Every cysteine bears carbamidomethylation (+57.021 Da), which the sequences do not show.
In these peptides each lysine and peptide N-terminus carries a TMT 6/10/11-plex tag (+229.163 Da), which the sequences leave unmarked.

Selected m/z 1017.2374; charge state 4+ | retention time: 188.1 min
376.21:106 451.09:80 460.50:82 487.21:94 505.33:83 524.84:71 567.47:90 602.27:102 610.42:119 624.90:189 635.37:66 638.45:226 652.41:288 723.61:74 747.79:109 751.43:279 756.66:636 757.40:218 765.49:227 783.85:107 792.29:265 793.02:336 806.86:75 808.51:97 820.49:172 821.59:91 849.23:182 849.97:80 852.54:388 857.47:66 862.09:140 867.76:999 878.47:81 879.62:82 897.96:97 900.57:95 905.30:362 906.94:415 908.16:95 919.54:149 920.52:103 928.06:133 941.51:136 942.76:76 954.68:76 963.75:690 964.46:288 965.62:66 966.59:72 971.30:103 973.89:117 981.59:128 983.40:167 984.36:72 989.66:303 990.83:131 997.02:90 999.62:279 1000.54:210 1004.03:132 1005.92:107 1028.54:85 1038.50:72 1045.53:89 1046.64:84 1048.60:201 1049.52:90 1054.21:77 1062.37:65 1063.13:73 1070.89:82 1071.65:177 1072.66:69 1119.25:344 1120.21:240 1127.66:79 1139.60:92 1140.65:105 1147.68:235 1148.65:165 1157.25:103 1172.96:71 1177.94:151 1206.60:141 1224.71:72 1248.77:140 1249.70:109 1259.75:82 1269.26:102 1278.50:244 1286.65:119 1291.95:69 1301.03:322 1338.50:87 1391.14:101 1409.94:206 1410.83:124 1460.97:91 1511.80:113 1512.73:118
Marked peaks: y5 487.21 | y6 +D 602.27 | y8 +YL 878.47 | y9 +C 1038.50 | y10 +T 1139.60 | y11 +F 1286.65 | y14 +PGA 1511.80 | y14++ 756.66 | y22++ 1177.94 | y26++ 1409.94 | b3 +IYE 635.37 | b5 +GQ 820.49 | b6 +V 919.54 | b7 +E 1048.60 | b7++ 524.84 | b8 +V 1147.68 | b9 +T 1248.77 | b18-H2O++ 1119.25 | b21-H2O++ 1269.26 | b5 isotope 821.59 | b6 isotope 920.52 | b7 isotope 1049.52 | b8 isotope 1148.65 | b9 isotope 1249.70 | y14 isotope 1512.73
Candidates:
1) IYEGQVEVTGDEYNVESIDGQPGAFTCYLDAGLAR, probability 0.98
Molecular formula: C175[13C]4H270N43[15N]O62S; Mass error: +1.3 ppm; Backbone bonds with an ion: 14 of 34; Precursor neutral mass: 4064.920 Da; Stretches of unproven order: I1-E3, G4-Q5, G10-Y13, N14-Q21, P22-A24, Y28-L29, A31-R35

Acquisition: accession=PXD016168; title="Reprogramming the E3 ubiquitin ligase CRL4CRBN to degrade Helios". Species sampled: Homo sapiens. Experimental condition: run type: fraction series; strain: Jurkat; material: cells; health: T-cell acute lymphoblastic leukemia cell line; time: 4 hours; tmt channels: vehicle (DMSO) x3, ALV1 1 µM, ALV2 1 µM; fraction: 7. Peptides were produced with trypsin as the protease. Recorded with CID fragmentation (instrument: Orbitrap Fusion Lumos). Expect fragment mass errors of up to 0.5 m/z.